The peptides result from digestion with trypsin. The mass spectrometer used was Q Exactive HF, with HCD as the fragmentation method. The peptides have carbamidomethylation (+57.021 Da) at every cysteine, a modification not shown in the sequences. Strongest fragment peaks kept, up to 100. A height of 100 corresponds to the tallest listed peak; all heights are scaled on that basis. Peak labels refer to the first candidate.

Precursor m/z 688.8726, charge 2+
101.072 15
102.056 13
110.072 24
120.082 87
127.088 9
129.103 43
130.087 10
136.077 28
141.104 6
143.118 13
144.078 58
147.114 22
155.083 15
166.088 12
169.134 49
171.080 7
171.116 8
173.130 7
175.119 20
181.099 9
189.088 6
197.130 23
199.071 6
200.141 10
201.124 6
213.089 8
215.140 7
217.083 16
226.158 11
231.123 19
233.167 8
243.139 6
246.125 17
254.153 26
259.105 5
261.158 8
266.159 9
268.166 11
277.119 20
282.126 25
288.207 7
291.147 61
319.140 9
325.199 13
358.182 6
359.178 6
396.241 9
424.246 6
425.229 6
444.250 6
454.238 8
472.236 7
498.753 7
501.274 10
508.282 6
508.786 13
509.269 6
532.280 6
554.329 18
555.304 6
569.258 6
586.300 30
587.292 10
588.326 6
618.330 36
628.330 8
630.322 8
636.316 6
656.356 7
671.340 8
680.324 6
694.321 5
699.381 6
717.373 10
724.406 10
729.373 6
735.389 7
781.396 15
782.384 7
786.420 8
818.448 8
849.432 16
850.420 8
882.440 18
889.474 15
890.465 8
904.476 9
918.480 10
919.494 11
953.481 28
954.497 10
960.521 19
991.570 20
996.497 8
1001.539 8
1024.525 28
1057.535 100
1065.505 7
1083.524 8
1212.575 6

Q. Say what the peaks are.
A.
  129.103 a2
  130.087 y1-NH3
  136.077 immonium Y
  147.114 y1
  226.158 a3
  254.153 b3
  261.158 y2
  618.330 y5
  630.322 y12-H2O++
  781.396 y6
  818.448 y7-CH4SO
  882.440 y7
  953.481 y8
  960.521 y9-CH4SO
  1024.525 y9

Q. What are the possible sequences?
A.
1) VGPVAATYPM[+15.9949]LNK 99%

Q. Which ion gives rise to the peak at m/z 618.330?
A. Ion y5 is the peak at m/z 618.330: the last 5 residues (PMLNK), charge 1+.

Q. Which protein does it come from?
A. Inositol-3-phosphate synthase 1 (ISYNA1, Q9NPH2), residues 518 to 530.